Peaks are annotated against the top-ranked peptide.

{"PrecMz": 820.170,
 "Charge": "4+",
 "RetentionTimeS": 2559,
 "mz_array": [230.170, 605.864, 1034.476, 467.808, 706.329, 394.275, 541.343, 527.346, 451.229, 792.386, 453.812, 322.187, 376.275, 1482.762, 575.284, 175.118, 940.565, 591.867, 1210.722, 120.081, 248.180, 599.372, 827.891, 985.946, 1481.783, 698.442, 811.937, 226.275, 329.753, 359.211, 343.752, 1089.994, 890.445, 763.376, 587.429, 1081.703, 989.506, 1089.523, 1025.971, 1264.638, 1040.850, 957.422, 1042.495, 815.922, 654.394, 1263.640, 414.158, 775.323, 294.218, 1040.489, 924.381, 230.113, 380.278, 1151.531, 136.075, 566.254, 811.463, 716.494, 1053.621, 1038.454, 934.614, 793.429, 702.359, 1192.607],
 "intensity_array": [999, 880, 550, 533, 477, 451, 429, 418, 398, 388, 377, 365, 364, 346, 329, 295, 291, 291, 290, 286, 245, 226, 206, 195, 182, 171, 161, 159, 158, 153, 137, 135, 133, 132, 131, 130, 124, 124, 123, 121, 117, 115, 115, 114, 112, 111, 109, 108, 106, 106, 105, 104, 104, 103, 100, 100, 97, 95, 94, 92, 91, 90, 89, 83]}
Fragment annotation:
120.081,F immonium
175.118,y(1)
230.170,tag ion
294.218,b(1)^2+
322.187,y(2)
343.752,b(2)^2+
394.275,b(3)^2+
414.158,int(PGSGD)
451.229,y(3)
467.808,b(4)^2+
541.343,b(5)^2+
566.254,y(4)
575.284,y(7)-NH3^2+
587.429,b(1)
605.864,b(6)^2+
654.394,b(7)^2+
763.376,y(11)^2+
815.922,precursor-NH3^4+
827.891,y(12)^2+
934.614,b(4)
985.946,y(16)^2+
1025.971,y(17)-NH3^2+
1034.476,y(17)^2+
1089.994,y(18)-H2O^2+
1210.722,b(6)
Rank 1: [+229.1629]-K[+229.1629]VTFFEPGSGDENGTSNK[+229.1629]EDEFR - high
Molecular formula: C135[13C]12H224N33[15N]3O48 | Explained intensity: 52% | Bonds covered: 13 of 22 | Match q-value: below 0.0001 | Source protein: Double-stranded RNA-binding protein Staufen homolog 1 (STAU1, O95793) | Residues the ladder does not order: G8-D11, N13-E19

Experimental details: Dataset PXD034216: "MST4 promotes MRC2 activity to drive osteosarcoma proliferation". Sample source (organism): Homo sapiens. Experimental condition: strain: SaOS-2; material: osteosarcoma cells; tmt mix: MST4 overexpression and empty vector control, three replicates each. Proteolysis: trypsin. Fragmentation was carried out by HCD, with Orbitrap Fusion as the instrument.